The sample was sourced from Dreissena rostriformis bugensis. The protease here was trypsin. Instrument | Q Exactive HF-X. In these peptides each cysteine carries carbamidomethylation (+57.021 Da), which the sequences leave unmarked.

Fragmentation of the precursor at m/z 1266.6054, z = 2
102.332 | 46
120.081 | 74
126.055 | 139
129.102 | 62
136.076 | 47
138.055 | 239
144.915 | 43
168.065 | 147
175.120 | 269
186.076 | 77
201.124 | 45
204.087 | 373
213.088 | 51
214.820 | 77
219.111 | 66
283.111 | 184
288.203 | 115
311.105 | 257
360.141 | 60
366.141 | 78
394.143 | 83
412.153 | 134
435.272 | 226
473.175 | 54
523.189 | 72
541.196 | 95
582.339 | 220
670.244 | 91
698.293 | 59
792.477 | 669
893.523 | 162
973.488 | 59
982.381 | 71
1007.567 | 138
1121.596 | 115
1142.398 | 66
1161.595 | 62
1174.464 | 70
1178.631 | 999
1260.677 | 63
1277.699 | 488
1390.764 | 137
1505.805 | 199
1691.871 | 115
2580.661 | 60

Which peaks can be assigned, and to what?
Imm-F (120.081) | Imm-Y (136.076) | y1 (175.120) | a2 (283.111) | y2 (288.203) | b2 (311.105) | int(TEE) (360.141) | b3-H2O (394.143) | b3 (412.153) | y3 (435.272) | int(GNWD) (473.175) | b4-H2O (523.189) | b4 (541.196) | y4 (582.339) | b5 (670.244) | y6 (792.477) | y7 (893.523) | y8 (1007.567) | b9 (1142.398) | y10-NH3 (1161.595) | y10 (1178.631) | y11-NH3 (1260.677) | y11 (1277.699) | y13 (1505.805)

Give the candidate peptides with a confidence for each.
M(ox)YTEEGNWDIVGNNTPIFFIR [90%]